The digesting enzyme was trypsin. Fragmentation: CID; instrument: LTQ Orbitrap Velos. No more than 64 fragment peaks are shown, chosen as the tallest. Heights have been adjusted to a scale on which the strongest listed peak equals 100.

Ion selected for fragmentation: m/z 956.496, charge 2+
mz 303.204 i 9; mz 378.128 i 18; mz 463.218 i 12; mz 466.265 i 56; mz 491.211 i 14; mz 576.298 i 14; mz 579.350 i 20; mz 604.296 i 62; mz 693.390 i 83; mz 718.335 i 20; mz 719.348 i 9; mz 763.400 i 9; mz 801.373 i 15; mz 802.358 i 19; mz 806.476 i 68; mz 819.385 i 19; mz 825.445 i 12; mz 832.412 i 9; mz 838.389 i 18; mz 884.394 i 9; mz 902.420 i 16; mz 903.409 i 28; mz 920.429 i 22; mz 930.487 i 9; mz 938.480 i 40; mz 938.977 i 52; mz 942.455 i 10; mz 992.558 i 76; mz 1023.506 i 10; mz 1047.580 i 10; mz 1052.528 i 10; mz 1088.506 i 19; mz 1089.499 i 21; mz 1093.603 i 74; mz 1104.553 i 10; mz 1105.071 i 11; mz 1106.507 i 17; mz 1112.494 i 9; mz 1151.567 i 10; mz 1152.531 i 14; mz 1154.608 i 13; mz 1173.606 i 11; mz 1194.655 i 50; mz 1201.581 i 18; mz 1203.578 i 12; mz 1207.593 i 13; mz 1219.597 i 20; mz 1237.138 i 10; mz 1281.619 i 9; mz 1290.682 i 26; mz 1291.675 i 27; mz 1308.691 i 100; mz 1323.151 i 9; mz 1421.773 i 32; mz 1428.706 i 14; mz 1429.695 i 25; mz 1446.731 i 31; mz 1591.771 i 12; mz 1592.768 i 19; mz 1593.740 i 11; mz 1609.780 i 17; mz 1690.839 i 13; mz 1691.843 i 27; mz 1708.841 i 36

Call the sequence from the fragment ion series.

Charge 2+ and m/z 956.496 put the neutral mass of the precursor at 1910.977 Da.

y series, C-terminal end first, starting from the mass of water plus a proton (19.018):
y? 303.204: +284.186 = a gap, perhaps K + R
y? 466.265: +163.061 = Y
y? 579.350: +113.085 = L/I
y? 693.390: +114.040 = N
y? 806.476: +113.086 = L/I
y? 992.558: +186.082 = W
y? 1093.603: +101.045 = T
y? 1194.655: +101.052 = T
y? 1308.691: +114.036 = N
y? 1421.773: +113.082 = L/I
Step from the last y ion to MH+: 490.21 = an unread stretch

From a start of one proton (1.007), the b ions read from the N-terminal end:
b? 378.128: +377.121 = an unread stretch
b? 491.211: +113.083 = L/I
b? 604.296: +113.085 = L/I
b? 718.335: +114.039 = N
b? 819.385: +101.050 = T
b? 920.429: +101.044 = T
b? 1106.507: +186.078 = W
b? 1219.597: +113.090 = L/I
b? 1446.731: +227.134 = a gap, perhaps A + R, or L/I + N, or Q + V
b? 1609.780: +163.049 = Y
b? 1708.841: +99.061 = V
Interval from the last b ion to the full peptide (MH+ less H2O): 185.13 = a gap, perhaps G + K

The steps fix <gap 377.121>LLNTTWLNLYV<gap 185.13>, where a mass stands for residues that they leave open. Mass does not tell L from I, so L stands for either.

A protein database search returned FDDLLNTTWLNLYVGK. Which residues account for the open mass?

Gap 377.121 -> FDD (377.122)
Gap 185.13 -> GK (185.116)
The peptide's calculated mass is 1910.978 Da.

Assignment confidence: secure
Labelled peaks: 1308.691 y11+, 693.390 y6+, 992.558 y8+, 1093.603 y9+, 806.476 y7+, 604.296 b5+, 466.265 y4+, 1194.655 y10+, 1708.841 b14+, 1421.773 y12+, 1446.731 b12+, 903.409 b8-NH3+, 1691.843 b14-NH3+, 1291.675 y11-NH3+, 1290.682 y11-H2O+, 1429.695 b12-NH3+, 920.429 b8+, 1089.499 b9-NH3+, 718.335 b6+, 579.350 y5+, 1219.597 b10+, 802.358 b7-NH3+, 1088.506 b9-H2O+, 1592.768 b13-NH3+, 819.385 b7+, 1201.581 b10-H2O+, 378.128 b3+, 1106.507 b9+, 1609.780 b13+, 902.420 b8-H2O+, 801.373 b7-H2O+, 491.211 b4+, 576.298 a5+, 1428.706 b12-H2O+, 1690.839 b14-H2O+, 463.218 a4+, 825.445 y14++, 1591.771 b13-H2O+, 303.204 y3+